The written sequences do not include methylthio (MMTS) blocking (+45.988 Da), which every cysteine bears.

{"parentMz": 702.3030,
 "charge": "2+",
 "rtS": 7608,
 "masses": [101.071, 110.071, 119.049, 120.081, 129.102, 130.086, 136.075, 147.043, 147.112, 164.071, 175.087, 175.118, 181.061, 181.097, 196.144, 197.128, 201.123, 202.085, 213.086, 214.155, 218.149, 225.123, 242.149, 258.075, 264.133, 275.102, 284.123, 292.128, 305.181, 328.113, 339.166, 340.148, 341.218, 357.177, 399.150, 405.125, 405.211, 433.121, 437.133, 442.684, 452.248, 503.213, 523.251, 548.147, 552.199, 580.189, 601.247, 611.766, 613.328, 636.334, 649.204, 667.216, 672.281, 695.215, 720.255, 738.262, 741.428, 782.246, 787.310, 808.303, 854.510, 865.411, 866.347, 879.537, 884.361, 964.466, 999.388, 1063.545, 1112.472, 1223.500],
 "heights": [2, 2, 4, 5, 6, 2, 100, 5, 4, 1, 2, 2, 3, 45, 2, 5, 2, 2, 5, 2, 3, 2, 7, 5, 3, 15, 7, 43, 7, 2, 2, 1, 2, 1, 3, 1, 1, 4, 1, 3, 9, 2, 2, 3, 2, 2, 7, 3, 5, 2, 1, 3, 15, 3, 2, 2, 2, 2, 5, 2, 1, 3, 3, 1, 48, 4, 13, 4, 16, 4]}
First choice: YQIDPDACFSAK [0.99]
Modified residues: only the fixed ones; Molecular formula: C61H90N14O20S2; Precursor mass error: +1.2 ppm; Share of listed intensity explained: 73%; Bonds covered: 10 of 11; Species: Homo sapiens; Precursor neutral mass: 1402.591 Da
Fragment ions: y1 = 147.112, y2 = 218.149, y3 = 305.181, y4 = 452.248, y5 = 601.247, y6 = 672.281, y7 = 787.310, y8 = 884.361, y8++ = 442.684, y9 = 999.388, y10 = 1112.472, b2 = 292.128, b3 = 405.211, y1-H2O = 129.102, y1-NH3 = 130.086, y2-NH3 = 201.123, y8-H2O = 866.347, y11-NH3 = 1223.500, y11-H2O++ = 611.766, b2-NH3 = 275.102, b4-NH3 = 503.213, a2 = 264.133, internal DP = 213.086, internal QI-CO = 214.155, internal QI = 242.149, internal PDA = 284.123, internal DPD = 328.113, internal QID = 357.177, internal DPDA = 399.150, internal PDAC = 433.121, internal PDACF = 580.189, internal PDACFS = 667.216, imm. Q = 101.071, imm. F = 120.081, imm. Y = 136.075

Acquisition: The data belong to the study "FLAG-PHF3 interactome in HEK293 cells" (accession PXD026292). The sample material stems from Homo sapiens. Experimental condition: strain: HEK293T; material: cells (anti-FLAG immunoprecipitate); treatment: empty vector control; time: 48 h after transfection; extract: glycine eluate, trypsin digest. Digestion protease: trypsin. Mass spectrometer Q Exactive, fragmentation HCD.